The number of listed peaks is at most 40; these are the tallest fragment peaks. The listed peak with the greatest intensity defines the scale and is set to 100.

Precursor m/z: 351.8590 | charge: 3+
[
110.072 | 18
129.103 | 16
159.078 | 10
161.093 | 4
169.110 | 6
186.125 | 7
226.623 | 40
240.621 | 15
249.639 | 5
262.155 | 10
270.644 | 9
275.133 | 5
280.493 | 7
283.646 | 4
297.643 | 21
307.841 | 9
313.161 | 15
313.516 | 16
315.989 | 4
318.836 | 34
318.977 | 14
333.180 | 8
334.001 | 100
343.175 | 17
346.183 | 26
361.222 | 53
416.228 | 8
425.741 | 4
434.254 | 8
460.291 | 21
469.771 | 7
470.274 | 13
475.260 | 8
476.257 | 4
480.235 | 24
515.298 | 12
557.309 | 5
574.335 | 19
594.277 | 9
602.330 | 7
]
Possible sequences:
1) DARHNVSRV (prob. 0.99)
Mods: none; Formula: C42H72N18O14; Theoretical neutral mass: 1052.5475 Da; Mass error: +7.2 ppm; Intensity explained: 44%; Bonds covered: 6 of 8; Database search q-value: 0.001
Ion assignments:
y3	361.222
p-NH3³⁺	346.183
b4	480.235
b5²⁺	297.643
y4	460.291
y5	574.335
imm H	110.072
b3	343.175
y8³⁺	313.516
b4²⁺	240.621
a2	159.078
b5	594.277
y7²⁺	434.254
y8²⁺	469.771
y5-NH3	557.309
y7-NH3²⁺	425.741

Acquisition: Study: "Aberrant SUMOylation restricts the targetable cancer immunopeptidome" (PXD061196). The sample was taken from Homo sapiens. Experimental condition: strain: Karpas-1106P; material: cells (cell line); health: primary mediastinal large B-cell lymphoma; extract: HLA class-I bound peptides (W6/32 immunopurification). Enzyme: none (no digestion step). Mass spectrometer Q Exactive, fragmentation HCD.